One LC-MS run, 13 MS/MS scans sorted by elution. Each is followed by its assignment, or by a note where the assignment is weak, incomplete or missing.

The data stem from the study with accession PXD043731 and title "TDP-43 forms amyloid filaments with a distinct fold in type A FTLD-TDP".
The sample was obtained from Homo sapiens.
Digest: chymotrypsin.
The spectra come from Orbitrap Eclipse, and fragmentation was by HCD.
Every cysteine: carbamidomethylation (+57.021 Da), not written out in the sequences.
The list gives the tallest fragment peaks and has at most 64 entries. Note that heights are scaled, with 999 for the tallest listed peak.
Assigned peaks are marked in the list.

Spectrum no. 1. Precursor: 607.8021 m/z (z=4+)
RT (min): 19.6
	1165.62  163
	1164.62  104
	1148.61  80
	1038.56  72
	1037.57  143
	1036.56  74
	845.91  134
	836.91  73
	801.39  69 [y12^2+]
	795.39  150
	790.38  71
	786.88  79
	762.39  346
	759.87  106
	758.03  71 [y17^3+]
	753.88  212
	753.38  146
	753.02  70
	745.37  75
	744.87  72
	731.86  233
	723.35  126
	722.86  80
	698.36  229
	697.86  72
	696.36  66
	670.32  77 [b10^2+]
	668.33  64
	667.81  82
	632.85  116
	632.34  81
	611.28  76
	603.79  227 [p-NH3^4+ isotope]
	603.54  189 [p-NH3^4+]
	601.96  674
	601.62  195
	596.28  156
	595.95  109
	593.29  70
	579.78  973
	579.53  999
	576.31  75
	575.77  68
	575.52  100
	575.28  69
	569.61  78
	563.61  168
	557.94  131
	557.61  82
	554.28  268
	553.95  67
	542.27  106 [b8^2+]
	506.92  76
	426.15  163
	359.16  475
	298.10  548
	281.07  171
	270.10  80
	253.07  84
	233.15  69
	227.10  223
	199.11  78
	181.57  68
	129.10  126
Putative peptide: REEQQRQQQQMEQERQRL [possible]

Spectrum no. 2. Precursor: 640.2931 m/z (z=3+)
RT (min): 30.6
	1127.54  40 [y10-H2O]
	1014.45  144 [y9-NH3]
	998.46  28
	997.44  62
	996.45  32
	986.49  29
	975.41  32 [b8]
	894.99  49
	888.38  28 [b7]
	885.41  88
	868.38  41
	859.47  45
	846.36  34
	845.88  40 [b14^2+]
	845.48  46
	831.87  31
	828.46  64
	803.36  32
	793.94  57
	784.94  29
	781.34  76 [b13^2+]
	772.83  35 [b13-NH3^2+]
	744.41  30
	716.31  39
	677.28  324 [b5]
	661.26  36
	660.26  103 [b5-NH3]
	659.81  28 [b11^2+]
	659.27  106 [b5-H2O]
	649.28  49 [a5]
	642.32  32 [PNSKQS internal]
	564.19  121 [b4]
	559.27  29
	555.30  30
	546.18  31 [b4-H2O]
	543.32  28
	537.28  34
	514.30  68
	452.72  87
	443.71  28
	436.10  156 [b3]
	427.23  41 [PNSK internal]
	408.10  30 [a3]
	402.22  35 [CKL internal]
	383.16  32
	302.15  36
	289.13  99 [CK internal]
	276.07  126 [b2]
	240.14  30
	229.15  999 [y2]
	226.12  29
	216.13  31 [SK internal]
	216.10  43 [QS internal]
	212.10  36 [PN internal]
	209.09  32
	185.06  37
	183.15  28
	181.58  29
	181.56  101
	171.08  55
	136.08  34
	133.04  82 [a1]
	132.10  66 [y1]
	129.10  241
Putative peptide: CDCKLPNSKQSQDEPL [confident]
Error: +0.7 ppm | Residues whose order the peaks leave open: C1-D2, P6-N7, K9-S11, Q12-D13

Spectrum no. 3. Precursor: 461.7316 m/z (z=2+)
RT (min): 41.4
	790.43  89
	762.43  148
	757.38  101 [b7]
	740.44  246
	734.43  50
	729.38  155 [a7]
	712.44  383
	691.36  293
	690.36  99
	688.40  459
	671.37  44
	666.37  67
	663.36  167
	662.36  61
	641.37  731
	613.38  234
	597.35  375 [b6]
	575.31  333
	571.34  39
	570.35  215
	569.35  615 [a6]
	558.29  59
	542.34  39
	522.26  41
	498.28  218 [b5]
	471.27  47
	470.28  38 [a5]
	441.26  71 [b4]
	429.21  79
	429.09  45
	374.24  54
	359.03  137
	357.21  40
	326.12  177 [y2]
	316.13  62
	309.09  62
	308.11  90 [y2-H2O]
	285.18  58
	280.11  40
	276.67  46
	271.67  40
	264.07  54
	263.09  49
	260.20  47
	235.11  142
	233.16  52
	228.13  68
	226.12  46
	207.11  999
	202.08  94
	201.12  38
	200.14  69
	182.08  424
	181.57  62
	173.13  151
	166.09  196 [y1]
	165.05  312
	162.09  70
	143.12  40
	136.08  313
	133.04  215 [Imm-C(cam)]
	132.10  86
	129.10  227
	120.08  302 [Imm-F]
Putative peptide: GRVQGVCF [probable]
Error: -0.5 ppm | Residues whose order the peaks leave open: G1-Q4

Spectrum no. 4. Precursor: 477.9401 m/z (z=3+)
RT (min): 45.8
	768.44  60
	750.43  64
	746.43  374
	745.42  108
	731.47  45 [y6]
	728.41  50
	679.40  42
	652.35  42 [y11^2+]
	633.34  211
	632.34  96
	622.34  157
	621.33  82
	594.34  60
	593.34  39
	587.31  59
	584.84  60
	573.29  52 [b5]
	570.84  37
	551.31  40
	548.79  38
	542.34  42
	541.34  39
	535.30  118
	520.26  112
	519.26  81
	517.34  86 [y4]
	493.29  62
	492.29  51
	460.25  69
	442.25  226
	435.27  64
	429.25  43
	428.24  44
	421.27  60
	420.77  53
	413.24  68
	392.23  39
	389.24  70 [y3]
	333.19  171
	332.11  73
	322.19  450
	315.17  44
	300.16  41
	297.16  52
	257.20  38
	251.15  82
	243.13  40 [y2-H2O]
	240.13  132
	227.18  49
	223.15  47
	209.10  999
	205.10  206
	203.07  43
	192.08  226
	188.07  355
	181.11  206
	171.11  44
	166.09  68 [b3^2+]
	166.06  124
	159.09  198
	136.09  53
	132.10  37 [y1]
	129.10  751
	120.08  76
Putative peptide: KSDELQTIKKEL [probable]
Error: +0.3 ppm | Residues whose order the peaks leave open: S2-D3, E4-L5, T7-I8, K10-E11
Apparently also in the isolation window: AHLLGEKW/2 at m/z 477.26, with 205.10 y1, 209.10 b2, 322.19 b3, 333.19 y2, 435.27 b4, 492.29 b5, 519.26 y4, 621.33 b6, 632.34 y5, 745.42 y6

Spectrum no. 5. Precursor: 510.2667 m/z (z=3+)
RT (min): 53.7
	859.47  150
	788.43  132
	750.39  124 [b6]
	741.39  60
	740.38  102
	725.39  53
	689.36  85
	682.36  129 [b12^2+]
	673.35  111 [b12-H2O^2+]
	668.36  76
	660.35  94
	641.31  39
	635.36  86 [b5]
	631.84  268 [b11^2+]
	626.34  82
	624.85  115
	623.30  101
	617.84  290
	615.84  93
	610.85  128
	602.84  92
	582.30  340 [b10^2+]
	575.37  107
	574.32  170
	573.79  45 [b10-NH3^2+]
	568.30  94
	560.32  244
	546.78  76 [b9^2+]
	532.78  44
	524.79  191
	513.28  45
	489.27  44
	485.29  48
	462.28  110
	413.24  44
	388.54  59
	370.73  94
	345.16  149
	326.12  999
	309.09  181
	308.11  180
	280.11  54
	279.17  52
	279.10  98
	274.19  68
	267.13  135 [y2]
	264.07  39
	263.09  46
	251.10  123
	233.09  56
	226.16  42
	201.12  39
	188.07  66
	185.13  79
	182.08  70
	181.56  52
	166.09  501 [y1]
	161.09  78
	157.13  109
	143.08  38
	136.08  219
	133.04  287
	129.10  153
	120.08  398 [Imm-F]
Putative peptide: DHRLIDGREAVTF [confident]
Error: -0.7 ppm | Residues whose order the peaks leave open: D1-I5, G7-E9

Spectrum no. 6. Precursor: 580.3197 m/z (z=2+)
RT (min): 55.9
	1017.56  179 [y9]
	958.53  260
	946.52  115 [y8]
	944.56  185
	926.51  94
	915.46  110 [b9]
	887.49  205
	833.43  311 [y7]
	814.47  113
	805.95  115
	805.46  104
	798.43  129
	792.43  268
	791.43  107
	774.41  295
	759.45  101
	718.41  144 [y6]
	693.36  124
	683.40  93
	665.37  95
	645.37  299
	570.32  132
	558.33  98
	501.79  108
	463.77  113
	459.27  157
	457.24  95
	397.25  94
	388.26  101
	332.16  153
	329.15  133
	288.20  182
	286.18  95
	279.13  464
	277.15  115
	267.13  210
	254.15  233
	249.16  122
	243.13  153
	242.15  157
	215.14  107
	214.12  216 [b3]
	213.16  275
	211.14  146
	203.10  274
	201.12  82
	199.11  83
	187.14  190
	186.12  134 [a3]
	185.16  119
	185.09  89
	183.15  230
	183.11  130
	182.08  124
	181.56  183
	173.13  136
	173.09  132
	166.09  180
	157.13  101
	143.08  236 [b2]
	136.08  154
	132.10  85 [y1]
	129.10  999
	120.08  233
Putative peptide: AAALDERSTIL [possible] or AAALDERSTLL [possible]

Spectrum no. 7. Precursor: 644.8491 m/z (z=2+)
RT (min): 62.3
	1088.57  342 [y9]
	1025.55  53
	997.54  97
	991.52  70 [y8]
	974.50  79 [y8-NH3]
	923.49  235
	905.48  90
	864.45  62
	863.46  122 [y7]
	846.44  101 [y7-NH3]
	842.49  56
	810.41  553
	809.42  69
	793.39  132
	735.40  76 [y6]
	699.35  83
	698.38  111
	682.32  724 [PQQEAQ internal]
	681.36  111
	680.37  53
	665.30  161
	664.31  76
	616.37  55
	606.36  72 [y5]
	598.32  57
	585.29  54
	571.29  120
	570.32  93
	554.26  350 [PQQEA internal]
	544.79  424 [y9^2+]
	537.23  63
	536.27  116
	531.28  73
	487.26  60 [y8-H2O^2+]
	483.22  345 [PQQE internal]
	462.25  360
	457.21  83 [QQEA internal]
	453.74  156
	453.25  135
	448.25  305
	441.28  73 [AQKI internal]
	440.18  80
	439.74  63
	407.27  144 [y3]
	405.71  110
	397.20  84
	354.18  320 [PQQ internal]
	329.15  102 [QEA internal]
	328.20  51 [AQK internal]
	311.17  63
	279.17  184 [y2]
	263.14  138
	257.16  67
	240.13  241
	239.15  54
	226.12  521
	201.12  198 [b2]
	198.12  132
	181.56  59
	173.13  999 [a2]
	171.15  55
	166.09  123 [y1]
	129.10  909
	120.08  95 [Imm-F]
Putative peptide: SLPQQEAQKIF [confident]
Error: +1.0 ppm | Residues whose order the peaks leave open: S1-L2, A7-Q8

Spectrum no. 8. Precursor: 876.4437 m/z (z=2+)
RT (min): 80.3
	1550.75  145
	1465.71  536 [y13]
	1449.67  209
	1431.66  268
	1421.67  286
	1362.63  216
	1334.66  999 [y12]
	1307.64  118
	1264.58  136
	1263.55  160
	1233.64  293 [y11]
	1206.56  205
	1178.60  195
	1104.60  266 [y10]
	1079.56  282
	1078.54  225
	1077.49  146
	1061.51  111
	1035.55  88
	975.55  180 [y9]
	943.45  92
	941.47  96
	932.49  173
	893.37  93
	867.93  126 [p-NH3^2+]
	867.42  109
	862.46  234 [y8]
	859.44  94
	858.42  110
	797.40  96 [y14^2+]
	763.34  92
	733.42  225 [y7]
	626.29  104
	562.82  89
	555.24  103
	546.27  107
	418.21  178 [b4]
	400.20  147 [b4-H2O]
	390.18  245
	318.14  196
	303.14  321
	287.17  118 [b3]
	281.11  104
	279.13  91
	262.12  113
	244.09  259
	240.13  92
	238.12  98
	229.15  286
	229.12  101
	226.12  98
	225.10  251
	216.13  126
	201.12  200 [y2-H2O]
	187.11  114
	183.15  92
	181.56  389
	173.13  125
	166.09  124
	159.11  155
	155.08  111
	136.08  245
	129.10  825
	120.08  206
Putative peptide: ASKMTEELEALRSSSL [confident]
Error: -2.4 ppm | Residues whose order the peaks leave open: A1-S2, A10-L16

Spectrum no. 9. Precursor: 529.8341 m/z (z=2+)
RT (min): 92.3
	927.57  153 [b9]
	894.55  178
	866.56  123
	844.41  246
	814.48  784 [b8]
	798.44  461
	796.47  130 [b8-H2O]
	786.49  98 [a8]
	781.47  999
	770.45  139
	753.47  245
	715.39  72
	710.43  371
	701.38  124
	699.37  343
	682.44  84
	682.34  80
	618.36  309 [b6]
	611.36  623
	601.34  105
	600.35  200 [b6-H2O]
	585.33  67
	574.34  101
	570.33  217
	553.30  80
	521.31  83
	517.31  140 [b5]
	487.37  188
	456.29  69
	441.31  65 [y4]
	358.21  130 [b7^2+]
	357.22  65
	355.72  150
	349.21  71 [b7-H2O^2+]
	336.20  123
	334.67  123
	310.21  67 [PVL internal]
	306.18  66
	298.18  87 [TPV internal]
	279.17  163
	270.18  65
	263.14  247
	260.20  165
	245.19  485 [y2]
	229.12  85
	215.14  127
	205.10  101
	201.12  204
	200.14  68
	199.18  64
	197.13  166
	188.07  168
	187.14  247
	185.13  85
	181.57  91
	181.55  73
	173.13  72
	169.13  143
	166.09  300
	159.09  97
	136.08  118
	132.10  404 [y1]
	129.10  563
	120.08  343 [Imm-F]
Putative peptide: FKGAITPVLL [confident]
Error: +0.1 ppm | Residues whose order the peaks leave open: F1-I5

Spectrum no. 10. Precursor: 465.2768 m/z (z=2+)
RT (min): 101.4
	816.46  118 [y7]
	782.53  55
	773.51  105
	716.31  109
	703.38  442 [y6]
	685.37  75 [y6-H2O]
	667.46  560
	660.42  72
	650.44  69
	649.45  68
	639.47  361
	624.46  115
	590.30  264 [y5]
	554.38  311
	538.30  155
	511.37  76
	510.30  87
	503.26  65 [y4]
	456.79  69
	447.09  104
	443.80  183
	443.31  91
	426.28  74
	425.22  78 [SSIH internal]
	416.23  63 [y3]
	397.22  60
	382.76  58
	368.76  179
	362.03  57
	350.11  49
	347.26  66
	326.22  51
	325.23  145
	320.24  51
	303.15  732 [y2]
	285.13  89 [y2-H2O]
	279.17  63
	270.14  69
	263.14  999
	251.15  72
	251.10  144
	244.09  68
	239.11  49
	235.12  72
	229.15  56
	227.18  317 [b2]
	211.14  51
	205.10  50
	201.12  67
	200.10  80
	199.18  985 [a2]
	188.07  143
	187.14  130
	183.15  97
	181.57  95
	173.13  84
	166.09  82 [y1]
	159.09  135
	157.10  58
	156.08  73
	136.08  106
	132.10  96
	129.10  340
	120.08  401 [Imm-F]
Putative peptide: LLLSSIHF [confident]
Error: +0.9 ppm | Residues whose order the peaks leave open: none

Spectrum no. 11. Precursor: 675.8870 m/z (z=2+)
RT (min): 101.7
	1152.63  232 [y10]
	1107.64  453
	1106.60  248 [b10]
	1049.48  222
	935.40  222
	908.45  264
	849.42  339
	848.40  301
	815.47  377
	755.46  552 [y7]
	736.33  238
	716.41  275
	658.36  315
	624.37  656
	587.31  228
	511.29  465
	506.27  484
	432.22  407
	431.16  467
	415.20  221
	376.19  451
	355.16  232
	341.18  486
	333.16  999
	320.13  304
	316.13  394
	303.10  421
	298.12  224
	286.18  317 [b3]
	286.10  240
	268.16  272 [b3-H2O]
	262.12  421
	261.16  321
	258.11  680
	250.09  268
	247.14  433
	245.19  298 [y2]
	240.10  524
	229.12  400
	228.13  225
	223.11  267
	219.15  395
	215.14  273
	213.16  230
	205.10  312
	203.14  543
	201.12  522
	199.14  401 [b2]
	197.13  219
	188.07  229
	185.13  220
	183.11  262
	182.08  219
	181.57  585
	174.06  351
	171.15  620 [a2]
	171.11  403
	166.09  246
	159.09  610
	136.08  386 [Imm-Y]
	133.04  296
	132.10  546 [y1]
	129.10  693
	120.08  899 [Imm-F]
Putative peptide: VVSYFPDKVALL [probable]
Error: -0.0 ppm | Residues whose order the peaks leave open: Y4-F5, P6-A10

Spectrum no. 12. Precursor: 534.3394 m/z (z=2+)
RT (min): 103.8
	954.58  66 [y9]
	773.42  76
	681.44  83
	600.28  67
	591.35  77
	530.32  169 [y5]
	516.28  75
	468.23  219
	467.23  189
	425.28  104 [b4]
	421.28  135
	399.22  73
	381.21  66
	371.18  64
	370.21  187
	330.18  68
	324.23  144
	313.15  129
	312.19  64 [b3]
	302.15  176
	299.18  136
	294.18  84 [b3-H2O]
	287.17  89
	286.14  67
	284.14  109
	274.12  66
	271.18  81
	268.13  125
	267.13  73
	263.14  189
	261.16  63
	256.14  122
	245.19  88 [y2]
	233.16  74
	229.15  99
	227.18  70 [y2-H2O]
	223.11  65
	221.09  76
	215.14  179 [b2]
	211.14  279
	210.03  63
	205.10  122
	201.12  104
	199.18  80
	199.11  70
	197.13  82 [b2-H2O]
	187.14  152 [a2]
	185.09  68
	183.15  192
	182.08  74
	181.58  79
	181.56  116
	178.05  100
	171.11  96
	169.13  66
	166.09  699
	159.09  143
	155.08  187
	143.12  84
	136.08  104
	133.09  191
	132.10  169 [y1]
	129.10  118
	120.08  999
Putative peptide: LTPLIPSTLL [probable]
Error: +0.4 ppm | Residues whose order the peaks leave open: P6-T8

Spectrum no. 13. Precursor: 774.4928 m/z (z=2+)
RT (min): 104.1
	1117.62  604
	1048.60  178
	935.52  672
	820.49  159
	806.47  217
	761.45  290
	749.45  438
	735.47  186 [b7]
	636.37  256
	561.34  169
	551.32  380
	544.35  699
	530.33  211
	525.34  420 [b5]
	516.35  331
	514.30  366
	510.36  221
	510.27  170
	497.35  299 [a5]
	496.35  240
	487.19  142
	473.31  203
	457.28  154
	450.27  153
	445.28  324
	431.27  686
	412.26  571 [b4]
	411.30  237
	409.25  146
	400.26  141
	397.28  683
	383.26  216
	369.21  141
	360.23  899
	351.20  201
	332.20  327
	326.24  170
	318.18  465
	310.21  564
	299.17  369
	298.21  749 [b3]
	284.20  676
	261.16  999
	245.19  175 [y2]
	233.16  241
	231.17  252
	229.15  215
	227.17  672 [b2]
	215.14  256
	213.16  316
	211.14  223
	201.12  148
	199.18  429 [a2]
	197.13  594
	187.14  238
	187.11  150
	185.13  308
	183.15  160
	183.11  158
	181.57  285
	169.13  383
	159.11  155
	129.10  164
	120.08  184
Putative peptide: IIANIPLPLGTVTIL [probable]
Error: +0.8 ppm | Residues whose order the peaks leave open: P6-L7, P8-T13